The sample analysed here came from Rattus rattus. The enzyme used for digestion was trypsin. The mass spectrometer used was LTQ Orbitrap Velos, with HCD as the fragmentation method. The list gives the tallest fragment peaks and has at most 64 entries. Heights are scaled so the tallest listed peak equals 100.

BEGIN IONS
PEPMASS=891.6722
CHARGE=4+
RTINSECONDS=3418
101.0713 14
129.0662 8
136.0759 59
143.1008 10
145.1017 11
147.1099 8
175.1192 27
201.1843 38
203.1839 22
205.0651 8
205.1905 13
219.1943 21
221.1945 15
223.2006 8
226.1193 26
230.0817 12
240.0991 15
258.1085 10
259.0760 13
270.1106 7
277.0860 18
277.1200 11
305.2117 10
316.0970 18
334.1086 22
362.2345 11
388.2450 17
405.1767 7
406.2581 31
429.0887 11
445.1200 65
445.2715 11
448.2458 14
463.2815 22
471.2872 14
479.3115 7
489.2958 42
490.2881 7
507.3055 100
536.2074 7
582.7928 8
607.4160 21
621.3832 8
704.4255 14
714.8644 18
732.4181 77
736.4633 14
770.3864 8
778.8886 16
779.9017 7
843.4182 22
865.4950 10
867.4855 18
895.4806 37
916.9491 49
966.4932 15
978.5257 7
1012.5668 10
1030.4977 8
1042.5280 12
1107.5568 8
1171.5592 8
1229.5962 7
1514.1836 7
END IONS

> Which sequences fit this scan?
[+304.2054]-TTPQYM[+15.9949]EGM[+15.9949]EQVFEQC[+57.0215]QQFEEK[+304.2054]R [99%]

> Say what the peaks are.
101.0713 imm Q | 136.0759 imm Y | 175.1192 y1 | 205.0651 internal GM[+15.9949] | 226.1193 internal PQ | 240.0991 internal EQ-H2O | 258.1085 internal EQ | 259.0760 internal M[+15.9949]E-H2O | 277.0860 internal M[+15.9949]E | 277.1200 internal FE | 305.2117 intact tag | 316.0970 internal M[+15.9949]EG-H2O | 334.1086 internal M[+15.9949]EG | 405.1767 internal FEQ | 406.2581 b1 | 479.3115 a2 | 489.2958 b2-H2O | 507.3055 b2 | 607.4160 y2 | 704.4255 a4 | 714.8644 y8++ | 732.4181 b4 | 736.4633 y3 | 770.3864 y9-NH3++ | 778.8886 y9++ | 843.4182 y10++ | 865.4950 y4 | 867.4855 a5 | 895.4806 b5 | 916.9491 y11++ | 966.4932 y12++ | 978.5257 b6-CH4SO | 1012.5668 y5 | 1030.4977 y13++ | 1042.5280 b6 | 1107.5568 b7-CH4SO | 1171.5592 b7